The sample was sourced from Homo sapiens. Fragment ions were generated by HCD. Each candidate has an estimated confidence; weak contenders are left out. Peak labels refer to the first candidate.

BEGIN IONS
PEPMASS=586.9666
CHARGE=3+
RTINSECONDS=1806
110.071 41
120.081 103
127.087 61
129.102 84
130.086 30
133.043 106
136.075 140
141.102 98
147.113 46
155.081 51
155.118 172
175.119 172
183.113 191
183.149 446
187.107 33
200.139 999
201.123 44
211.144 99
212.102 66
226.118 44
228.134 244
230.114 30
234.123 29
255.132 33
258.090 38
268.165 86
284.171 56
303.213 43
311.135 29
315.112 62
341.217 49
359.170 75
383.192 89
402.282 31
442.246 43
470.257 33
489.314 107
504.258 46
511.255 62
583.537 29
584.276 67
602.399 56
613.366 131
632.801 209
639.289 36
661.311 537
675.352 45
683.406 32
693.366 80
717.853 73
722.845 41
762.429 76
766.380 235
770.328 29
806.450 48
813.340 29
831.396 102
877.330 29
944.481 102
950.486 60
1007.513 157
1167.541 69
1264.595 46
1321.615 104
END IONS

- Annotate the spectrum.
  m/z 175.119: y(1)
m/z 303.213: y(2)
m/z 402.282: y(3)
m/z 489.314: y(4)
m/z 602.399: y(5)
m/z 762.429: y(6)
m/z 950.486: y(8)
m/z 1007.513: y(9)
m/z 504.258: y(9) 2+
m/z 1167.541: y(10)
m/z 584.276: y(10) 2+
m/z 1264.595: y(11)
m/z 632.801: y(11) 2+
m/z 1321.615: y(12)
m/z 661.311: y(12) 2+
m/z 717.853: y(13) 2+
m/z 766.380: y(14) 2+
m/z 511.255: y(14) 3+
m/z 228.134: b(2)
m/z 200.139: a(2)
m/z 127.087: int GP-CO
m/z 155.081: int GP
m/z 183.113: int LS-H2O
m/z 183.149: int IP-CO
m/z 187.107: int SV
m/z 201.123: int LS
m/z 211.144: int IP
m/z 258.090: int PC[Carbamidomethyl]
m/z 268.165: int PIG
m/z 315.112: int GPC[Carbamidomethyl]
m/z 133.043: immonium C(cam)

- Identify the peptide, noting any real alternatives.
  NIPIGPC[Carbamidomethyl]GGMC[Carbamidomethyl]LSVKR (99%)